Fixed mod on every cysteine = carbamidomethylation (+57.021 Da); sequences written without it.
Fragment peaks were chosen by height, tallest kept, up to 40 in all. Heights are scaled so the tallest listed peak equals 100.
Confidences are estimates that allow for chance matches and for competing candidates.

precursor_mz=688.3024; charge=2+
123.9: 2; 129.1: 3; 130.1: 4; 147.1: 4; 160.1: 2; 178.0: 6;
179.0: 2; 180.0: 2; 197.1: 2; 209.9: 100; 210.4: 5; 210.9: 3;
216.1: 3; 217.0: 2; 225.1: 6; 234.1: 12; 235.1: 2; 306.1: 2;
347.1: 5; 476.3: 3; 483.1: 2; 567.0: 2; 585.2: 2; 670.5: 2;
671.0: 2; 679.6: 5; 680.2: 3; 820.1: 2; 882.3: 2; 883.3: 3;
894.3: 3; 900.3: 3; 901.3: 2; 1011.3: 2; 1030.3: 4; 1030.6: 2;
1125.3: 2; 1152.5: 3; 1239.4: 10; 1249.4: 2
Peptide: HSEETNSDELSK
Confidence: 99%
Modified residues: none; Formula: C54H86N16O26; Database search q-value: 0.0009; Peptide ends: one end was not made by the enzyme; Order not fixed by the main ion series: H1-S2, T5-D8
Fragment annotation: 129.1 = y1-H2O, 130.1 = y1-NH3, 147.1 = y1, 197.1 = a2, 216.1 = y2-H2O, 225.1 = b2, 234.1 = y2, 347.1 = y3, 476.3 = y4, 483.1 = b4, 680.2 = b6-H2O, 882.3 = b8-H2O, 883.3 = b8-NH3, 900.3 = b8

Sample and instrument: Proteolysis: trypsin. Note that fragmentation was by HCD. Low-resolution MS/MS; allow 0.5 m/z on fragment masses.